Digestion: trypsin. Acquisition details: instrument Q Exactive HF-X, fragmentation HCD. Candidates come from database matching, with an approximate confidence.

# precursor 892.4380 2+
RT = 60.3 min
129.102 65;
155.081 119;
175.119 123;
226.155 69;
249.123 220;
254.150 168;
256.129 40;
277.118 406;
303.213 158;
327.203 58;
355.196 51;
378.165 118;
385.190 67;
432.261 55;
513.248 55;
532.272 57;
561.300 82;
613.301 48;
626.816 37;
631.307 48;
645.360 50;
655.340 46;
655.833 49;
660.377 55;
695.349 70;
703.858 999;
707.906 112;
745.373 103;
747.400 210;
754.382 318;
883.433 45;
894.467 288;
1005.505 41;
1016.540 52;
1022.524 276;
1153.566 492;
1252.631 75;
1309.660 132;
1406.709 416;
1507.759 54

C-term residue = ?
That is arginine (R).

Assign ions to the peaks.
175.119: y1 +R, 303.213: y2 +K, 432.261: y3 +E, 561.300: y4 +E, 747.400: y6 +SV, 894.467: y7 +F, 1022.524: y8 +Q, 1153.566: y9 +M, 1252.631: y10 +V, 626.816: y10^2, 1309.660: y11 +G, 1406.709: y12 +P, 703.858: y12^2, 1507.759: y13 +T, 754.382: y13^2, 277.118: b2 +FE, 378.165: b3 +T, 631.307: b6 +PGV, 1005.505: y8-17, 695.349: y12-17^2, 745.373: y13-18^2, 613.301: b6-18, 249.123: a2, 883.433: precursor-18^2, 155.081: internal-PG, 254.150: internal-PGV, 256.129: internal-TPG, 355.196: internal-TPGV, 385.190: internal-PGVM, 513.248: internal-PGVMQ

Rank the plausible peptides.
FETPGVMQFSVEEKR (confidence 0.99)

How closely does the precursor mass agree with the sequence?
The computed m/z is 892.4378; the error is therefore +0.2 ppm.

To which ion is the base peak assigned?
That's y12^2 at m/z 703.858, in other words the last 12 residues (PGVMQFSVEEKR), charge 2+.